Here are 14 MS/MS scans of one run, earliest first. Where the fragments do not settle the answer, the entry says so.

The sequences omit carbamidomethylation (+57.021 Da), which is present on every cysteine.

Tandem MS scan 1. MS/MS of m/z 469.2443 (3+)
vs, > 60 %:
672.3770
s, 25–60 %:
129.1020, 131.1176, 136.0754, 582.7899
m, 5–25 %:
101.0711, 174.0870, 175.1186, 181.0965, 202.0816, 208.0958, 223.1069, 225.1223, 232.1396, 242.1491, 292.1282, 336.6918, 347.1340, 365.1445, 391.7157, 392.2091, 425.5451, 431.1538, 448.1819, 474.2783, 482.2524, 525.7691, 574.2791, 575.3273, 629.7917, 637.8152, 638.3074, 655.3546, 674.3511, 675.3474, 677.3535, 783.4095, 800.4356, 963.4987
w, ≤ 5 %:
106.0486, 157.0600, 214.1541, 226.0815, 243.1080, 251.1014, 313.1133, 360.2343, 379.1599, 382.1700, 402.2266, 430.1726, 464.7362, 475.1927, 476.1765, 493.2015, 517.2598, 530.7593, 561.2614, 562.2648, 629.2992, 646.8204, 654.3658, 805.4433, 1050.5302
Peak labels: 175.12 (y1+), 232.14 (y2+), 360.23 (y3+), 474.28 (y4+), 575.33 (y5+), 672.38 (y6+), 336.69 (y6++), 800.44 (y7+), 963.50 (y8+), 482.25 (y8++), 1050.53 (y9+), 525.77 (y9++), 582.79 (y10++), 646.82 (y11++), 242.15 (b2+), 654.37 (y6-H2O+), 655.35 (y6-NH3+), 783.41 (y7-NH3+), 391.72 (y7-H2O++), 392.21 (y7-NH3++), 517.26 (y9-NH3++), 574.28 (y10-NH3++), 637.82 (y11-H2O++), 638.31 (y11-NH3++), 225.12 (b2-NH3+), 214.15 (a2+), 174.09 (int. NS-CO), 202.08 (int. NS), 223.11 (int. SY-CO), 243.11 (int. QN), 251.10 (int. SY), 292.13 (int. YQ), 347.13 (int. NSY-H2O), 365.14 (int. NSY), 379.16 (int. SYQ), 493.20 (int. QNSY), 101.07 (imm(Q)), 136.08 (imm(Y))
Top candidate: LQNSYQPTNKGR
Confidence in the match: 0.99
Monoisotopic mass: 1404.7110 Da
Neutral mass: 1404.711 Da
Order not fixed by the main ion series: none

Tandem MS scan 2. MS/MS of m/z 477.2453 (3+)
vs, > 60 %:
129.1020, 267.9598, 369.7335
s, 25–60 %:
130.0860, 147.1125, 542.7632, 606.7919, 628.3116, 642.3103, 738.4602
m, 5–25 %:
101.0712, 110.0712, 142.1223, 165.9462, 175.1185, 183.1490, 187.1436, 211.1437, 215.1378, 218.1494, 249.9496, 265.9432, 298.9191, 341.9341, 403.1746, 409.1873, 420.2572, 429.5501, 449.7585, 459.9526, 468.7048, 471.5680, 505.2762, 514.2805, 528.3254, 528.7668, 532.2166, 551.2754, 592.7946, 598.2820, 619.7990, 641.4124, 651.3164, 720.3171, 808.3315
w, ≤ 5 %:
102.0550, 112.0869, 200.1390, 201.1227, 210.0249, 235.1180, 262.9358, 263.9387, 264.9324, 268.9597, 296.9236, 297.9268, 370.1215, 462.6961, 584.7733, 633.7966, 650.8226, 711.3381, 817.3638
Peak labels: 147.11 (y1+), 218.15 (y2+), 449.76 (y8++), 514.28 (y9++), 403.17 (b3+), 532.22 (b4+), 542.76 (b9++), 606.79 (b10++), 642.31 (b11++), 129.10 (y1-H2O+), 130.09 (y1-NH3+), 200.14 (y2-H2O+), 201.12 (y2-NH3+), 505.28 (y9-H2O++), 628.31 (y11-H2O++), 598.28 (b10-NH3++), 633.80 (b11-NH3++), 471.57 (parent-NH3+++), 101.07 (imm(Q)), 102.06 (imm(E)), 112.09 (imm(R-NH3))
Top candidate: RMDEPVRAEQAK
Confidence in the match: 0.90
Monoisotopic mass: 1428.7143 Da
From protein: LLGL scribble cell polarity complex component 2 (LLGL2, Q6P1M3)
Neutral mass: 1428.714 Da
Order not fixed by the main ion series: R1-D3, P5-E9

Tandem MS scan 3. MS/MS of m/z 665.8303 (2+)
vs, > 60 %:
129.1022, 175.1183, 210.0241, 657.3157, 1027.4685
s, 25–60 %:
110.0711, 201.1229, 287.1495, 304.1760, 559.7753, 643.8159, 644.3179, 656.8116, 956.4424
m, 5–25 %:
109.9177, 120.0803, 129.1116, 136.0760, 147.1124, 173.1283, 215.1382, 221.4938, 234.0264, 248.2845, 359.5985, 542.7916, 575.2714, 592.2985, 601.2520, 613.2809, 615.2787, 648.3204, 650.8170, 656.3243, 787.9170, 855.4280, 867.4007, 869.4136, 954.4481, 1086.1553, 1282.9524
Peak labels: 175.12 (y1+), 592.30 (y5+), 869.41 (y7+), 956.44 (y8+), 1027.47 (y9+), 304.18 (b2+), 867.40 (b7+), 954.45 (b8+), 575.27 (y5-NH3+), 287.15 (b2-NH3+), 656.81 (parent-H2O++), 657.32 (parent-NH3++), 120.08 (imm(F)), 129.11 (imm(R)), 136.08 (imm(Y))
Top candidate: FRASNYQSTTR
Confidence in the match: 0.99
Monoisotopic mass: 1329.6426 Da
Neutral mass: 1329.646 Da
Order not fixed by the main ion series: F1-R2, N5-Y6

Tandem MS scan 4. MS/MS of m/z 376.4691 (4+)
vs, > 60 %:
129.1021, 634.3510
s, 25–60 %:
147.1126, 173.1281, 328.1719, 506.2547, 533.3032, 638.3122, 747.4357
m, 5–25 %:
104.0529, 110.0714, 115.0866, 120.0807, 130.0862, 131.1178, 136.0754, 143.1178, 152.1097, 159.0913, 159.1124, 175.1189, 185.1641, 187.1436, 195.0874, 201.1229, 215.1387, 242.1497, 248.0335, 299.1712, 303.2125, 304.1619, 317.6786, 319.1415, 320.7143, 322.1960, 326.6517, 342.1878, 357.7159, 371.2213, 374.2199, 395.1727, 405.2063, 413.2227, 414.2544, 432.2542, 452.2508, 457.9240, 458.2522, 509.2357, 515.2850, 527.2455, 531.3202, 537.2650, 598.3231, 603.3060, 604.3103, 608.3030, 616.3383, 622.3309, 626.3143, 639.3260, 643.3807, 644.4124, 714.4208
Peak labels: 147.11 (y1+), 303.21 (y2+), 152.11 (y2++), 432.25 (y3+), 533.30 (y4+), 634.35 (y5+), 317.68 (y5++), 747.44 (y6+), 374.22 (y6++), 242.15 (b2+), 129.10 (y1-H2O+), 130.09 (y1-NH3+), 616.34 (y5-H2O+)
Top candidate: LQDKATVLTTERK
Confidence in the match: 0.99
Monoisotopic mass: 1501.8464 Da
Neutral mass: 1501.847 Da
Order not fixed by the main ion series: L1-Q2, D3-V7

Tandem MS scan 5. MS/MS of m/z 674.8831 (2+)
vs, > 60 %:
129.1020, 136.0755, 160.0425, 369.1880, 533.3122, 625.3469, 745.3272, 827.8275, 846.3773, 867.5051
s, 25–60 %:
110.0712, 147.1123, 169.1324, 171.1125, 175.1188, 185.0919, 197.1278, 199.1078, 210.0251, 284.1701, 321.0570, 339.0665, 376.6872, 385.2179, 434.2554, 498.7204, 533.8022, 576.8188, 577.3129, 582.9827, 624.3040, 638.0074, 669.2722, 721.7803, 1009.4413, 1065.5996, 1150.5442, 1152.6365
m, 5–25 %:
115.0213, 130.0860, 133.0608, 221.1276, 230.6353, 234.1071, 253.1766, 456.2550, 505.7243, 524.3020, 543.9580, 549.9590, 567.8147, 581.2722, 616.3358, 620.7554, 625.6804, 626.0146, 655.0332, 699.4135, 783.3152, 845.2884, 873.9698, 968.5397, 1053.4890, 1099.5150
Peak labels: 175.12 (y1+), 699.41 (y6+), 867.51 (y8+), 434.26 (y8++), 1065.60 (y10+), 1152.64 (y11+), 576.82 (y11++), 625.35 (y12++), 197.13 (b2+), 456.26 (y4-H2O+), 524.30 (y10-H2O++), 567.81 (y11-H2O++), 616.34 (y12-H2O++), 169.13 (a2+)
Top candidate: VPSPTPAPKEAVR
Confidence in the match: 0.99
Monoisotopic mass: 1347.7510 Da
From protein: Serine/arginine repetitive matrix protein 2 (SRRM2, Q9UQ35)
Neutral mass: 1347.752 Da
Order not fixed by the main ion series: P4-T5, P6-A7, P8-V12

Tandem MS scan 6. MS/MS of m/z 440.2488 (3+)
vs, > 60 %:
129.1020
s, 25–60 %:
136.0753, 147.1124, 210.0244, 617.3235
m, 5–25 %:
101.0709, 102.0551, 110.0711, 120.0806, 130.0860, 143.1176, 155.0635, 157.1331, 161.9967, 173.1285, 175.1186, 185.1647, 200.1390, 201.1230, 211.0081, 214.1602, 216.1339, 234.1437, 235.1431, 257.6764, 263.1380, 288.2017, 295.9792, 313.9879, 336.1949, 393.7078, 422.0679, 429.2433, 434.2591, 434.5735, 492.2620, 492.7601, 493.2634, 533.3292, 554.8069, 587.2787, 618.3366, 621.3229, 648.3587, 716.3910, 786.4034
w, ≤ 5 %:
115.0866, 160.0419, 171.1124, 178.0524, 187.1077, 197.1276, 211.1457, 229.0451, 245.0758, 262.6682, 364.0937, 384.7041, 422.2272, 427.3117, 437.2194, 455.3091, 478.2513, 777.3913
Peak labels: 147.11 (y1+), 234.14 (y2+), 434.26 (y4+), 533.33 (y5+), 648.36 (y6+), 777.39 (y7+), 455.31 (b4+), 336.19 (b6++), 786.40 (b7+), 393.71 (b7++), 129.10 (y1-H2O+), 130.09 (y1-NH3+), 216.13 (y2-H2O+), 262.67 (b5-H2O++), 384.70 (b7-H2O++), 478.25 (b9-NH3++), 427.31 (a4+), 434.57 (parent-NH3+++), 102.06 (imm(E))
Top candidate: RKGLSEDVSISK
Confidence in the match: 0.99
Monoisotopic mass: 1317.7252 Da
Neutral mass: 1317.725 Da
Order not fixed by the main ion series: R1-L4, S9-I10

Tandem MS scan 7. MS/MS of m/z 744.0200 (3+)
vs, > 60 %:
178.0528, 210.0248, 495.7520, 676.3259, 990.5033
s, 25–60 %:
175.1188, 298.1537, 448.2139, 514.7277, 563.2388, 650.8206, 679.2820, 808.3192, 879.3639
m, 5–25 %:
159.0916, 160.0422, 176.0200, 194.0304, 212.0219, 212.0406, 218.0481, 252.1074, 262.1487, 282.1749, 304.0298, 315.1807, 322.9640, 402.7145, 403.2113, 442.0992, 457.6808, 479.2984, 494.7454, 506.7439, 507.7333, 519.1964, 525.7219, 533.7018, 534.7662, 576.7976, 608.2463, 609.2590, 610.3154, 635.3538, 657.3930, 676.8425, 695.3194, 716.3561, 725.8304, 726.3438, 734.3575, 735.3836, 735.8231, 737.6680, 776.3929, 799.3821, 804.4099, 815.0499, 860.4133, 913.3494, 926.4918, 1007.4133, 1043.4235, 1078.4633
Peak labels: 175.12 (y1+), 448.21 (y4+), 608.25 (y5+), 679.28 (y6+), 808.32 (y7+), 879.36 (y8+), 1007.41 (y9+), 1078.46 (y10+), 657.39 (b6+), 926.49 (b9+), 576.80 (b11++), 776.39 (b15++)
Top candidate: TKIKADPDGPEAQAEACSGER
Confidence in the match: 0.99
Monoisotopic mass: 2229.0332 Da
From protein: H/ACA ribonucleoprotein complex subunit 2 (NHP2, Q9NX24)
Neutral mass: 2229.038 Da
Order not fixed by the main ion series: T1-D6, P7-G9, P10-E11, S18-E20

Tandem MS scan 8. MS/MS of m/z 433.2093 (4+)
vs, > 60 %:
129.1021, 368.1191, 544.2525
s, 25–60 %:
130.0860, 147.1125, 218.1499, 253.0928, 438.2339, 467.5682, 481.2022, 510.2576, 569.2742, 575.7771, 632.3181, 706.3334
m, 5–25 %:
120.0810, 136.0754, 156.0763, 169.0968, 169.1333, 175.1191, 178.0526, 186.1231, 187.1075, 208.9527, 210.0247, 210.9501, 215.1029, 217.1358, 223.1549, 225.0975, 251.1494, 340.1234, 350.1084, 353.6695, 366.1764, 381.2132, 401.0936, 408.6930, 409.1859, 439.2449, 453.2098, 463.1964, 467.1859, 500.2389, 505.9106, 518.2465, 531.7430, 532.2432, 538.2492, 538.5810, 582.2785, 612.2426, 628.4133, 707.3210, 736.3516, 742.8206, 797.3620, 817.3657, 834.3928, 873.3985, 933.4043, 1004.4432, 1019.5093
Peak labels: 147.11 (y1+), 218.15 (y2+), 381.21 (y3+), 438.23 (y4+), 569.27 (y5+), 706.33 (y6+), 353.67 (y6++), 834.39 (y7+), 1019.51 (y9+), 510.26 (y9++), 575.78 (y10++), 632.32 (y11++), 467.57 (y12+++), 505.91 (y13+++), 544.25 (y14+++), 215.10 (b2+), 467.19 (b4+), 129.10 (y1-H2O+), 130.09 (y1-NH3+), 817.37 (y7-NH3+), 409.19 (y7-NH3++), 187.11 (a2+), 186.12 (int. GK), 223.15 (int. HL-CO), 225.10 (int. DH-CO), 251.15 (int. HL), 253.09 (int. DH), 366.18 (int. DHL), 368.12 (int. DDH), 481.20 (int. DDHL), 136.08 (imm(Y))
Top candidate: VDDHLMGKQHMGYAK
Confidence in the match: 0.99
Monoisotopic mass: 1728.8076 Da
Neutral mass: 1728.808 Da
Order not fixed by the main ion series: G7-K8

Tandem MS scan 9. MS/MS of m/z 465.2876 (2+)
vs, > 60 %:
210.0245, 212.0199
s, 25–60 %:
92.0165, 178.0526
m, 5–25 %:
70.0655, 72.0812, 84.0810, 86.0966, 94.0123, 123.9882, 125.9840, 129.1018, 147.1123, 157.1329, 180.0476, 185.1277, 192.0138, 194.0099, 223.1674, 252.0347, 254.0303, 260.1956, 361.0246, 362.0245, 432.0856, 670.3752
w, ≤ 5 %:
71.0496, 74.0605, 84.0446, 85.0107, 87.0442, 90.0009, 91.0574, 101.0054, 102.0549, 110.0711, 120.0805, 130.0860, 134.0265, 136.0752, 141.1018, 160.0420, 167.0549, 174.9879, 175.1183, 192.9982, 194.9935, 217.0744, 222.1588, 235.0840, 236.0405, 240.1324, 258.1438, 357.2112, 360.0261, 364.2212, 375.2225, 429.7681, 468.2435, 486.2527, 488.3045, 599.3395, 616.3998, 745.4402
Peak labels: 147.11 (y1+), 260.20 (y2+), 375.22 (y3+), 488.30 (y4+), 616.40 (y5+), 745.44 (y6+), 429.77 (y7++), 185.13 (b2+), 670.38 (b6+), 129.10 (y1-H2O+), 130.09 (y1-NH3+), 357.21 (y3-H2O+), 364.22 (y6-H2O++), 157.13 (a2+), 84.04 (imm(E-H2O)), 84.08 (imm(K-NH3)), 86.10 (imm(L/I)), 102.05 (imm(E))
Top candidate: ALEKIDLK
Confidence in the match: 0.90
Monoisotopic mass: 928.5593 Da
Neutral mass: 928.561 Da
Order not fixed by the main ion series: none

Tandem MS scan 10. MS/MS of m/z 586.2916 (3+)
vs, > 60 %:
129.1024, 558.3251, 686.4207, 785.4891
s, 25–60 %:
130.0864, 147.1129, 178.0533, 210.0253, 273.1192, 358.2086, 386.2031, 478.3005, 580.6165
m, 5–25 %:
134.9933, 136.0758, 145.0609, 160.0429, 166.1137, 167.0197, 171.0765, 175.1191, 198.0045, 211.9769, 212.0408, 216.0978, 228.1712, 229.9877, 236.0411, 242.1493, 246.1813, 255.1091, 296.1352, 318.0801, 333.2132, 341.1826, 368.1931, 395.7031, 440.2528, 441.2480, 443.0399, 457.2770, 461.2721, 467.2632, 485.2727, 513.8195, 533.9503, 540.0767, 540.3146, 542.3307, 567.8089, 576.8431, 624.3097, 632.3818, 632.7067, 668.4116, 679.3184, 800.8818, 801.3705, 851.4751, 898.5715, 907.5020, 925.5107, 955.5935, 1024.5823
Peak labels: 147.11 (y1+), 246.18 (y2+), 461.27 (y4+), 558.33 (y5+), 925.51 (y10+), 129.10 (y1-H2O+), 130.09 (y1-NH3+), 228.17 (y2-H2O+), 540.31 (y5-H2O+), 907.50 (y10-H2O+), 580.62 (parent-NH3+++), 136.08 (imm(Y))
Top candidate: APPTACYAGAAPAPSQVK
Confidence in the match: 0.80
Other possibilities: something else 0.20
Neutral mass: 1755.853 Da

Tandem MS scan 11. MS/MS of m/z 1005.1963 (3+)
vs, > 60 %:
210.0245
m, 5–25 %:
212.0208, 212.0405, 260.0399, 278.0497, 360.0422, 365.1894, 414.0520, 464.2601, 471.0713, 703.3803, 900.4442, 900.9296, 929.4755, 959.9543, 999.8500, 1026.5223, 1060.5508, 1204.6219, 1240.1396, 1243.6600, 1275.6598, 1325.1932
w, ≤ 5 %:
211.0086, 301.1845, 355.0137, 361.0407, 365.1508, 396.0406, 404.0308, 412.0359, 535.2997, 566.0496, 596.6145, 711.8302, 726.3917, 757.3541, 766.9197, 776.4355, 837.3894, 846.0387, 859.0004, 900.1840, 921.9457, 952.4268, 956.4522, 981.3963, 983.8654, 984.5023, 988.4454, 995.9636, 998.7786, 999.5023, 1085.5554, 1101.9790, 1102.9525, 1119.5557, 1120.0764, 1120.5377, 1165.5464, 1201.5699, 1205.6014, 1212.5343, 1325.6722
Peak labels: 1026.52 (y18++), 1119.56 (y20++), 1204.62 (y22++), 1240.14 (y23++), 1275.66 (y24++), 1325.19 (y25++), 365.19 (b3+), 464.26 (b4+), 535.30 (b5+), 776.44 (b8+), 1243.66 (y24-CH4SO++), 983.87 (parent-CH4SO+++), 999.50 (parent-NH3+++)
Top candidate: LNHVAAGLVSPSLKSDTSSKEIEEAM(+15.99)KR
Confidence in the match: 0.60
Other possibilities: something else 0.40
Neutral mass: 3012.567 Da

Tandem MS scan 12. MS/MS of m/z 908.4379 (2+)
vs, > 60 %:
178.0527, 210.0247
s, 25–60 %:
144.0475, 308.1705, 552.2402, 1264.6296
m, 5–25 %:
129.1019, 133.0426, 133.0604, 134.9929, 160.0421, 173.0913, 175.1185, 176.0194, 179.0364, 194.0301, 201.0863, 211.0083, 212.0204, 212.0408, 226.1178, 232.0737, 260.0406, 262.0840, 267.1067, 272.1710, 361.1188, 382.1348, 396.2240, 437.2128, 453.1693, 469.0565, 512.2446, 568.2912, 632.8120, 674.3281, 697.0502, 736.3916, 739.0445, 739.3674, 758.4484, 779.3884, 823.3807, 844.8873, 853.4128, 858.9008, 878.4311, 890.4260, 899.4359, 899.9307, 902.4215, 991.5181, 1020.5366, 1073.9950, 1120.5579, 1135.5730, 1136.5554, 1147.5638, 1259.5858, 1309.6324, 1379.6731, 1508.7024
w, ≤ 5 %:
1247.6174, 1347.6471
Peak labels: 758.45 (y6+), 1264.63 (y10+), 1508.70 (y12+), 823.38 (y13++), 858.90 (y14++), 308.17 (b3+), 437.21 (b4+), 552.24 (b5+), 129.10 (y1-H2O+), 899.44 (parent-H2O++), 382.13 (int. HED), 453.17 (int. AHED), 899.93 (parent-H2O++ isotope)
Top candidate: VAHEDPMYDIIRDNK
Confidence in the match: 0.90
Monoisotopic mass: 1814.8621 Da
From protein: Retinitis pigmentosa 9 protein (RP9, Q8TA86)
Neutral mass: 1814.861 Da
Order not fixed by the main ion series: P6-D9, I10-K15

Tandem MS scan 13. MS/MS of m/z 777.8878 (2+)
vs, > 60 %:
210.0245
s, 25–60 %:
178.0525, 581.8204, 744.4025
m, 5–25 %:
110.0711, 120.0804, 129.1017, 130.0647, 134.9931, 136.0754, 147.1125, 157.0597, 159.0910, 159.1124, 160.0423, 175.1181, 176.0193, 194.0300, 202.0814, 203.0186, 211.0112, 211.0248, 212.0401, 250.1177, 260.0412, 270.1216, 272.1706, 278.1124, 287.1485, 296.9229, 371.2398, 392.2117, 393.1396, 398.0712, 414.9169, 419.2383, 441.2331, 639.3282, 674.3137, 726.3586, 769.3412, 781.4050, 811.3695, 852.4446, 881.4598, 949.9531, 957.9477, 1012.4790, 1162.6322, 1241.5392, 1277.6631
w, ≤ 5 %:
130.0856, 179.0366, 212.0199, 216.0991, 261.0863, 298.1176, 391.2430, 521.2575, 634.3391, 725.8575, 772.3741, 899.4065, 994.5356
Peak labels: 175.12 (y1+), 272.17 (y2+), 371.24 (y3+), 744.40 (y6+), 881.46 (y7+), 441.23 (y7++), 994.54 (y8+), 1162.63 (y10+), 581.82 (y10++), 1277.66 (y11+), 639.33 (y11++), 278.11 (b2+), 393.14 (b3+), 674.31 (b6+), 811.37 (b7+), 261.09 (b2-NH3+), 250.12 (a2+), 419.24 (int. PALH), 110.07 (imm(H)), 120.08 (imm(F)), 136.08 (imm(Y))
Top candidate: NYDPALHPFEVPR
Confidence in the match: 0.99
Monoisotopic mass: 1553.7627 Da
From protein: DDB1- and CUL4-associated factor 13 (DCAF13, Q9NV06)
Neutral mass: 1553.761 Da
Order not fixed by the main ion series: N1-Y2, P4-A5, P8-E10

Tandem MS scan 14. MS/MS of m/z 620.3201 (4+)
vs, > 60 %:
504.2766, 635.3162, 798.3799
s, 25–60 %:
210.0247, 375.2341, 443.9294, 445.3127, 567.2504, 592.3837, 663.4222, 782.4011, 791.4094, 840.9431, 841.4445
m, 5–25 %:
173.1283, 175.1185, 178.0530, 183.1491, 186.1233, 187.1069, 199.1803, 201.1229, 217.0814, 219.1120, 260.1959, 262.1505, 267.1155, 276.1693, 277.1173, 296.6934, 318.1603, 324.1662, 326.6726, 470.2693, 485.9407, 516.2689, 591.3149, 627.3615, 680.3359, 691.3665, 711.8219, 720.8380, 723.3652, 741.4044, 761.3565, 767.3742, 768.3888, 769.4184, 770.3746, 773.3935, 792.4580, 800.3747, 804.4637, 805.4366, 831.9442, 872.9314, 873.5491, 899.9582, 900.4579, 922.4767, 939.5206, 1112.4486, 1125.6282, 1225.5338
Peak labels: 175.12 (y1+), 262.15 (y2+), 375.23 (y3+), 504.28 (y4+), 635.32 (y5+), 318.16 (y5++), 798.38 (y6+), 276.17 (b2+), 804.46 (b7+), 791.41 (b15++), 840.94 (b16++), 922.48 (b17++), 782.40 (b15-H2O++), 831.94 (b16-H2O++), 841.44 (b16++ isotope)
Top candidate: FKDKATLTADKSSSTVYMELSR
Confidence in the match: 0.90
Monoisotopic mass: 2477.2472 Da
Neutral mass: 2477.251 Da
Order not fixed by the main ion series: F1-K2, D3-L7, T8-T15

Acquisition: Organisms in this study: Homo sapiens and Mus musculus. Proteins were subjected to digestion with trypsin. Spectra from Q Exactive.